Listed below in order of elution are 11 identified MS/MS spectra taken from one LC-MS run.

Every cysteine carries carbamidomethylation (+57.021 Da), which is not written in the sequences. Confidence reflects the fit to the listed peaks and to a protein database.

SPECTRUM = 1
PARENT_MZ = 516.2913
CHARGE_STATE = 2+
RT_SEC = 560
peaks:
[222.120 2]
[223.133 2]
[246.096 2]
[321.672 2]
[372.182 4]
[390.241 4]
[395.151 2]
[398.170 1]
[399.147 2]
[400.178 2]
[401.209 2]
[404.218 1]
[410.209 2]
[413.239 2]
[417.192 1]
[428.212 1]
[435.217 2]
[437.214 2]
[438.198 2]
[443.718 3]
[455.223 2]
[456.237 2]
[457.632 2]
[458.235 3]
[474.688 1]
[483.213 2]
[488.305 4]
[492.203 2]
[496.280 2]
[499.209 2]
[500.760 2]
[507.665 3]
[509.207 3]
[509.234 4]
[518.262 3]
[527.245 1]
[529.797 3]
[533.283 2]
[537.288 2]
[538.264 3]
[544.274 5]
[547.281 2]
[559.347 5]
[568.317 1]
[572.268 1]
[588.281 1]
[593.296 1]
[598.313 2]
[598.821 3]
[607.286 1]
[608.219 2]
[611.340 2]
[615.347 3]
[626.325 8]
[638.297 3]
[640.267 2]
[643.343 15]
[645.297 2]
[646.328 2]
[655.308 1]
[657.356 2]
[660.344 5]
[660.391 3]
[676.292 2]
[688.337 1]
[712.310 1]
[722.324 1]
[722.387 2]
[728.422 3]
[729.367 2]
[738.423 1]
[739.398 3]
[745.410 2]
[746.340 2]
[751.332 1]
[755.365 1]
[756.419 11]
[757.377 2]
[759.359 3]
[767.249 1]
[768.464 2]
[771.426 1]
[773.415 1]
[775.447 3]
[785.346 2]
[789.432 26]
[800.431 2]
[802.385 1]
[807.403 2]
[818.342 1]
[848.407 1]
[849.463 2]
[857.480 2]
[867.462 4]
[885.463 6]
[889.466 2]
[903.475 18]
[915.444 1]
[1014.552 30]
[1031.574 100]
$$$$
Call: KNETAVIEK - 99%
PTMs: none
Precursor error: +2.1 ppm
Observed mass: 1030.568 Da
Fragment assignments:
  372.182 b3
  413.239 int. AVIE
  455.223 b4-H2O
  488.305 y4
  527.245 b5-NH3
  544.274 b5
  559.347 y5
  615.347 a6
  643.343 b6
  660.391 y6
  738.423 b7-H2O
  739.398 b7-NH3
  756.419 b7
  771.426 y7-H2O
  789.432 y7
  867.462 b8-H2O
  885.463 b8
  903.475 y8
  1031.574 p

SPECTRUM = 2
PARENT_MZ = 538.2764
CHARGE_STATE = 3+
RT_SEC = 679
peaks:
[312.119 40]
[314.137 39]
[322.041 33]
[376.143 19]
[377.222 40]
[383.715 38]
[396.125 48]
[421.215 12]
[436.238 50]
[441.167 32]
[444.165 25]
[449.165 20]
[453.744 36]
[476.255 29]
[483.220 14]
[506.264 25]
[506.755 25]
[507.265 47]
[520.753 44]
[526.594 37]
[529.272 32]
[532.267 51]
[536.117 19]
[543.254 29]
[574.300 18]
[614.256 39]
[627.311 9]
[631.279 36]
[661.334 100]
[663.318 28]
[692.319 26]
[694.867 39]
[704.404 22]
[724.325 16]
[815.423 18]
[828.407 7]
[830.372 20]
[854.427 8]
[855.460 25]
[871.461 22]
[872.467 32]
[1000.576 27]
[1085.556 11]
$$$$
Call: SHSSGTGKPLSPVCAK - 90%
PTMs: only the fixed ones
Precursor error: +2.2 ppm
Observed mass: 1611.807 Da
Fragment assignments:
  436.238 y8 2+
  532.267 p-H2O 3+
  574.300 y5
  614.256 b7
  661.334 y6
  694.867 y14 2+
  724.325 b8-H2O
  854.427 y8-NH3
  871.461 y8

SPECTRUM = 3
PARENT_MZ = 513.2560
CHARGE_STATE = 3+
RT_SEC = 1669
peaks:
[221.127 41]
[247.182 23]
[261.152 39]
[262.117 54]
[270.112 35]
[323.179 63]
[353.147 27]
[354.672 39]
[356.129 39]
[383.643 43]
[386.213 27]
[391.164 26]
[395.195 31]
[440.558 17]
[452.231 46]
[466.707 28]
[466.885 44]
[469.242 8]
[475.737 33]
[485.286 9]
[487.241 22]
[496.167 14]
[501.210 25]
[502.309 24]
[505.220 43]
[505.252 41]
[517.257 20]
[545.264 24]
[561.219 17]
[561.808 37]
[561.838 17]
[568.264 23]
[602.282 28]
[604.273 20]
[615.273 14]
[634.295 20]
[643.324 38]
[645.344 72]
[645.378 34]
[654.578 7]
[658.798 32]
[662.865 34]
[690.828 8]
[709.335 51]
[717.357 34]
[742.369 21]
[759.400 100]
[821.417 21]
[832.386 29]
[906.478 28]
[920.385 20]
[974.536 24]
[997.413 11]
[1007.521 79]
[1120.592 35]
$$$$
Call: SNSELTFNPDGTKK - 90%
PTMs: none
Precursor error: +2.7 ppm
Observed mass: 1536.746 Da
Fragment assignments:
  323.179 y6 2+
  615.273 b6-NH3
  645.344 y6
  717.357 y13-NH3 2+
  742.369 y7-NH3
  759.400 y7
  906.478 y8
  1007.521 y9
  1120.592 y10

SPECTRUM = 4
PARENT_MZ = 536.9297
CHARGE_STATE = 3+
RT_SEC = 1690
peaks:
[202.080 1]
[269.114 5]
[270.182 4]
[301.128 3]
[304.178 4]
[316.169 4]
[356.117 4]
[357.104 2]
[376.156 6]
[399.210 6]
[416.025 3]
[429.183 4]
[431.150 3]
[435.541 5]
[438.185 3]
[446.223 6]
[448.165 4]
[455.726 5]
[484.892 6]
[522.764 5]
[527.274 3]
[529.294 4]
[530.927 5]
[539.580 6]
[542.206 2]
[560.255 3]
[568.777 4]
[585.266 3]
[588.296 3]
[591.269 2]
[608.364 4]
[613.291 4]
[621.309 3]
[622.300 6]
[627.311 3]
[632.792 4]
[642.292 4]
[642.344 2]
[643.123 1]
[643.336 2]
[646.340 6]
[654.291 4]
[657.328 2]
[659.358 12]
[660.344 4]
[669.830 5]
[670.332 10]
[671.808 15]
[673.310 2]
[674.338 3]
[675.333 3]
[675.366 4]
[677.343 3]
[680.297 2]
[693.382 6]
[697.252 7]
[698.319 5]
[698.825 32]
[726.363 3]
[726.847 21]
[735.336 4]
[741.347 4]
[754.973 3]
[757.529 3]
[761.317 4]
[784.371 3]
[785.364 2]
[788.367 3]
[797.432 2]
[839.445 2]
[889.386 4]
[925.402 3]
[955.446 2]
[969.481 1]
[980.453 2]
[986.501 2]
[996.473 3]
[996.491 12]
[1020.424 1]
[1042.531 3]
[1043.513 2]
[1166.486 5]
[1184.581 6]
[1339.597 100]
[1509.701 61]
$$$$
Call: VGLGGNDSTDFNTRR - 90%
PTMs: none
Precursor error: +1.3 ppm
Observed mass: 1607.767 Da
Fragment assignments:
  270.182 b3
  446.223 y7-H2O 2+
  529.294 y4-NH3
  530.927 p-H2O 3+
  613.291 b7
  632.792 y11-H2O 2+
  675.366 y5-H2O
  693.382 y5
  726.847 y13 2+
  996.491 y8
  1339.597 y12
  1509.701 y14

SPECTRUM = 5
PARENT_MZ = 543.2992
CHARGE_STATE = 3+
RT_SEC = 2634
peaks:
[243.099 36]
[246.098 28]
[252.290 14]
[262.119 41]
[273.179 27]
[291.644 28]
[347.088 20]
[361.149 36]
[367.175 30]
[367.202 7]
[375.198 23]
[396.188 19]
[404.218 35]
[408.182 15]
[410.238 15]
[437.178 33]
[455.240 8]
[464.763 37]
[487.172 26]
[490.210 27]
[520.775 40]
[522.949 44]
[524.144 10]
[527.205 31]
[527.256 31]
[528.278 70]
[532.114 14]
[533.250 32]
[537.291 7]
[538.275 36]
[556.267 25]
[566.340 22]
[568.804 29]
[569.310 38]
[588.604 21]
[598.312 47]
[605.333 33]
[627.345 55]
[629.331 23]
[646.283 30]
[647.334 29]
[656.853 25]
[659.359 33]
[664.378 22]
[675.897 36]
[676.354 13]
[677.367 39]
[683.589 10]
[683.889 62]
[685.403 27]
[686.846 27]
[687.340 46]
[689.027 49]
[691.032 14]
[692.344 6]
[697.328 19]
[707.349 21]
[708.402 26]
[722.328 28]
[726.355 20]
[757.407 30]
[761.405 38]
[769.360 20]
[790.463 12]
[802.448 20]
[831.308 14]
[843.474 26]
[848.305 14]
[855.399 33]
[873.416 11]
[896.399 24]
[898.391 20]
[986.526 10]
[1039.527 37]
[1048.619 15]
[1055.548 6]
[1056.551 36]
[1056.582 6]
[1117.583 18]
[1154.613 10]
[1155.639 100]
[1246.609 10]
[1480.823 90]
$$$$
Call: FNLVVEHITKENGK - 90%
PTMs: none
Precursor error: +1.7 ppm
Observed mass: 1626.876 Da
Fragment assignments:
  262.119 b2
  375.198 b3
  455.240 y8-NH3 2+
  528.278 y9 2+
  537.291 p-H2O 3+
  568.804 y10-H2O 2+
  569.310 y10-H2O 2+ 13C
  627.345 y11 2+
  683.889 y12 2+
  1055.548 y9
  1154.613 y10
  1480.823 y13

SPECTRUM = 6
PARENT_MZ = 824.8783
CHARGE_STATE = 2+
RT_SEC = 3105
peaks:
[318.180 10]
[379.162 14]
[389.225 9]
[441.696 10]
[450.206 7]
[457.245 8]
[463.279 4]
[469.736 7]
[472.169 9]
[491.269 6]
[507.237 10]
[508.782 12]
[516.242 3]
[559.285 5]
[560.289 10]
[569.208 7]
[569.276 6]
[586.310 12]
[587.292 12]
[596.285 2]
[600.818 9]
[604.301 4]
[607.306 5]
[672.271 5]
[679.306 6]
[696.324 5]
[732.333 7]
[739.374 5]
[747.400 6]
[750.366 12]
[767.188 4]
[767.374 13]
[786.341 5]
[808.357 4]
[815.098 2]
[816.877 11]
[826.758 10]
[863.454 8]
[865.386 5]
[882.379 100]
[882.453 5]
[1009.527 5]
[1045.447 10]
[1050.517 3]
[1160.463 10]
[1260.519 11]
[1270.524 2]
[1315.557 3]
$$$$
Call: AVFATNYPDYTCAR - 90%
PTMs: only the fixed ones
Precursor error: +4.2 ppm
Observed mass: 1647.742 Da
Fragment assignments:
  318.180 b3
  379.162 int. TNY
  389.225 b4
  441.696 y7 2+
  507.237 y4
  586.310 b6-H2O
  587.292 b6-NH3
  604.301 b6
  767.374 b7
  882.379 y7
  1045.447 y8
  1260.519 y10

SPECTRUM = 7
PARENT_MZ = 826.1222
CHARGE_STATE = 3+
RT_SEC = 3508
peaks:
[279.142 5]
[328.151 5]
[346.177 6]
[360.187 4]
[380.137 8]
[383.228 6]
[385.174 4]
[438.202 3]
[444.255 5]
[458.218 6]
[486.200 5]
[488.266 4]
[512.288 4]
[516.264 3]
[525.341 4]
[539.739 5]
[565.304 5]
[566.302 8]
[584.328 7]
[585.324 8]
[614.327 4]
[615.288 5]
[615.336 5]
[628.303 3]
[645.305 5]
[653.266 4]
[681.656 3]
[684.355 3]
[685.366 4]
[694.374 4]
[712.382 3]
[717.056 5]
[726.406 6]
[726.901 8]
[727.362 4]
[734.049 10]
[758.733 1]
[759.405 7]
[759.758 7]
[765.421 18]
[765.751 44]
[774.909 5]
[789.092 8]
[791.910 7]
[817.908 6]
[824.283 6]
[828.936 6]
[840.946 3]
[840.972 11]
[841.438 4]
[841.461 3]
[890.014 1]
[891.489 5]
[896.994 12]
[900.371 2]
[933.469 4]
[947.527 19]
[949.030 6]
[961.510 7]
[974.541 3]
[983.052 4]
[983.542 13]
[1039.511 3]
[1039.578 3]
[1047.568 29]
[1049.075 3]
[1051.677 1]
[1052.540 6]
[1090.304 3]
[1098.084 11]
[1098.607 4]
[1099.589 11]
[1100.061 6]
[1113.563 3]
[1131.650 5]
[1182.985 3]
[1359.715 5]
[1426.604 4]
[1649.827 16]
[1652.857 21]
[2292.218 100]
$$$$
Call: LAPTEATLVENGNDKVISIHNIK - 90%
PTMs: none
Precursor error: +4.6 ppm
Observed mass: 2475.345 Da
Fragment assignments:
  328.151 int. PTE
  383.228 b4
  565.304 b6-H2O
  684.355 b7
  726.406 y13 2+
  726.901 y13 2+ 13C
  817.908 b16-H2O 2+
  896.994 y16 2+
  947.527 y17 2+
  974.541 b19-H2O 2+
  983.052 y18 2+
  983.542 b19 2+
  1047.568 y19 2+
  1051.677 y9
  1098.084 y20 2+
  1100.061 b21-H2O 2+
  1652.857 b16
  2292.218 y21

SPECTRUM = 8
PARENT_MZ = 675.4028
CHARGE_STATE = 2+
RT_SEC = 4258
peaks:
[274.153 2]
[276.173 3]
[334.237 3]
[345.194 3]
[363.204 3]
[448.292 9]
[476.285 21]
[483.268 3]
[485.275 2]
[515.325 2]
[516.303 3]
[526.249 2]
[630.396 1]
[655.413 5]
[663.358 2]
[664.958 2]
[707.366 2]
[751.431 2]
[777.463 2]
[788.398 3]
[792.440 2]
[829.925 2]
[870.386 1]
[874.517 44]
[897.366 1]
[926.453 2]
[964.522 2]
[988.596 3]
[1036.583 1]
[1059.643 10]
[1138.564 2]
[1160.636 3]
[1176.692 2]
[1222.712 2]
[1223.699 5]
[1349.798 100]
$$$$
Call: KYALPFATAVLR - 90%
PTMs: none
Precursor error: +3.2 ppm
Observed mass: 1348.791 Da
Fragment assignments:
  274.153 b2-H2O
  345.194 b3-H2O
  363.204 b3
  448.292 a4
  476.285 b4
  630.396 y6
  777.463 y7
  874.517 y8
  1349.798 p

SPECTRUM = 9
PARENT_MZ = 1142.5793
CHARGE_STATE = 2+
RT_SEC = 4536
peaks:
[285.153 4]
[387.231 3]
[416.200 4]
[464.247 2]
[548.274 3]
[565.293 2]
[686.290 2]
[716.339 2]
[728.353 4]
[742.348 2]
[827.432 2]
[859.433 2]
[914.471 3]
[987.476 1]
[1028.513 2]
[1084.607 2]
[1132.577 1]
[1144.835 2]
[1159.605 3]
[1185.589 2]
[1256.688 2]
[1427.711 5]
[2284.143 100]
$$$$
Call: IGMNGTWVQLGVNSVYTSTTR - 90%
PTMs: none
Precursor error: +5.4 ppm
Observed mass: 2283.144 Da
Fragment assignments:
  416.200 b4
  464.247 y4
  548.274 y5-NH3
  565.293 y5
  728.353 y6
  742.348 b7-H2O
  827.432 y7
  859.433 b8
  914.471 y8
  987.476 b9
  1028.513 y9
  2284.143 p

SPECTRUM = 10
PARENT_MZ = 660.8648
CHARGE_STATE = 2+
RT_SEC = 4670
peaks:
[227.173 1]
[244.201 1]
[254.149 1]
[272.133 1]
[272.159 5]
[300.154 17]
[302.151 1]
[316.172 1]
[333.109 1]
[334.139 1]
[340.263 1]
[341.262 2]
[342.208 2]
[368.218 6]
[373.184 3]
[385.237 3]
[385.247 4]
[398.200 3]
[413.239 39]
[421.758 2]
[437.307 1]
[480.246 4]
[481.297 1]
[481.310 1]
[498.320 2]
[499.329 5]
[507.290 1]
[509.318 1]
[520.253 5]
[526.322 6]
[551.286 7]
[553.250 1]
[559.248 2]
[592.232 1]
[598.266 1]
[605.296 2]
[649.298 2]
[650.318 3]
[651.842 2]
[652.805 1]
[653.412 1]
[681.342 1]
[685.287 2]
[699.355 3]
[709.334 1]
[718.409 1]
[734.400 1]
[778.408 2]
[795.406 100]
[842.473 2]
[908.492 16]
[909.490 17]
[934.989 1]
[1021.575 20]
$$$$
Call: GEIILPFAGFEK - 90%
PTMs: none
Precursor error: +1.9 ppm
Observed mass: 1319.715 Da
Fragment assignments:
  272.159 a3
  300.154 b3
  334.139 int. GFE
  385.247 a4
  398.200 y7 2+
  413.239 b4
  480.246 y4
  520.253 int. PFAGF
  526.322 b5
  551.286 y5
  649.298 int. PFAGFE
  795.406 y7
  908.492 y8
  909.490 y8 13C
  1021.575 y9

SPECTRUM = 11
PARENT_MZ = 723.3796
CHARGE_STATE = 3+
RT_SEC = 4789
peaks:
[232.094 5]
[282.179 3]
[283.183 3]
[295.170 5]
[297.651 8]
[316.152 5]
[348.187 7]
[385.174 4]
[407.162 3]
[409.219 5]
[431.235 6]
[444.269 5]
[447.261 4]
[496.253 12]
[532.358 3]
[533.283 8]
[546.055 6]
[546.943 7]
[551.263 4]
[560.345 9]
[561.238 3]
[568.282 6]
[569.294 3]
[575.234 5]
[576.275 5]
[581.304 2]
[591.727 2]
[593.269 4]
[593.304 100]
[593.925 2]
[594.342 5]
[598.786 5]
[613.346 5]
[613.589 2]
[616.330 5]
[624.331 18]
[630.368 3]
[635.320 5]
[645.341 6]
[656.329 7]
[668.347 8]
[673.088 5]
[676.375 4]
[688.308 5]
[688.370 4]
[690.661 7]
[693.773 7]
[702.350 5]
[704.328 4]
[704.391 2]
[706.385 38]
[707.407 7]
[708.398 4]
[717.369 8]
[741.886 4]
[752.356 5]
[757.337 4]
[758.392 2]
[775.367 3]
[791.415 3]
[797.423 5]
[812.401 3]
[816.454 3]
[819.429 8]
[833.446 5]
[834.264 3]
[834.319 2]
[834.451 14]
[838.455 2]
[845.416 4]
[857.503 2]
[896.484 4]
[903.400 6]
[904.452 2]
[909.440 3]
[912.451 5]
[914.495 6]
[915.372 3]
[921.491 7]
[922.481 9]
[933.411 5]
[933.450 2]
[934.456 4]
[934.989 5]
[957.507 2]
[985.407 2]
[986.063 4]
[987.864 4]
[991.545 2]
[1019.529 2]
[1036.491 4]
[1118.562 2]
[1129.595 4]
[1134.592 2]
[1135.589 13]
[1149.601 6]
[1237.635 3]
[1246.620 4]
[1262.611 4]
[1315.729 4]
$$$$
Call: VTVFIDGSLSDLSQLPSSFR - 99%
PTMs: none
Precursor error: +0.4 ppm
Observed mass: 2167.117 Da
Fragment assignments:
  282.179 b3-H2O
  316.152 int. LSD
  409.219 y3
  447.261 b4
  496.253 y4
  560.345 b5
  576.275 y5-NH3
  593.304 y5
  688.370 y6-H2O
  706.385 y6
  717.369 p-H2O 3+
  819.429 b8
  834.451 y7
  904.452 y8-NH3
  914.495 b9-H2O
  921.491 y8
  934.989 y17 2+
  991.545 a10
  1019.529 b10
  1149.601 y10

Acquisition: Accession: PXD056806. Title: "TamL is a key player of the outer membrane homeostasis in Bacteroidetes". The sample originates from Flavobacterium johnsoniae. The study asks what the TamA-like lipoprotein TamL does in the Bacteroidota Flavobacterium johnsoniae, using an IPTG-controlled TamL depletion strain. Cells were grown with IPTG (TamL expressed) or without it (TamL depleted), and outer membrane fractions and outer membrane vesicles were compared by label-free proteomics, with lipidomics and pull-downs as further analyses. Sample details: medium: CYE medium. Proteolysis was carried out with trypsin. Measurements were performed with timsTOF Pro as the instrument.